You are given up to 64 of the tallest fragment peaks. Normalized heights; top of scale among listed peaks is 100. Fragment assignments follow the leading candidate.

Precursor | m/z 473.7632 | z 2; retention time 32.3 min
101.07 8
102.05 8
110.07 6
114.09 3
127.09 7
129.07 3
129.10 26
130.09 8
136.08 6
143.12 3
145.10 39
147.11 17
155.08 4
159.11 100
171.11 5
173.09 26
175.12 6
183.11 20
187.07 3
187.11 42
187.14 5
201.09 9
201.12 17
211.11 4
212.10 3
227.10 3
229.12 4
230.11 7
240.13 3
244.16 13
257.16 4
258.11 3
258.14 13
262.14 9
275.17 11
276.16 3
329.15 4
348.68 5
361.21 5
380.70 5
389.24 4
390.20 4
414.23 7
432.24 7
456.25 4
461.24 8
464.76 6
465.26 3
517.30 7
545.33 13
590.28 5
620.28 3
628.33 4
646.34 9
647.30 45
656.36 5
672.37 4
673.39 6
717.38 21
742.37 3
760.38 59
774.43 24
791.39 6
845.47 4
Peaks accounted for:
145.10  a2
129.10  y1-H2O
173.09  b2
774.43  y7
147.11  y1
545.33  y5
262.14  y2
130.09  y1-NH3
101.07  immonium Q
432.24  y4
414.23  y4-H2O
673.39  y6
464.76  prec-H2O++
656.36  y6-NH3
361.21  y3
155.08  b2-H2O
845.47  y8
Match: TATQLAVDK [confident]
PTMs: none
Explained intensity: 29%
Observed mass: 945.512 Da
Stretches of unproven order: none
Probably mixed in: SVLGEADQK [z=2] - b2 187.11, y2 275.17, y3 390.20, y4 461.24, y5 590.28, y6 647.30, y7 760.38

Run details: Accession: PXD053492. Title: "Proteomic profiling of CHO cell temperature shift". Taxonomy: Cricetulus griseus. Recorded for this sample: strain: CHO-K1 (monoclonal antibody producing); material: cells; medium: SFM-II; treatment: temperature shift to 31 °C. Protease used: trypsin. Fragmentation by HCD; spectra measured on Orbitrap Eclipse.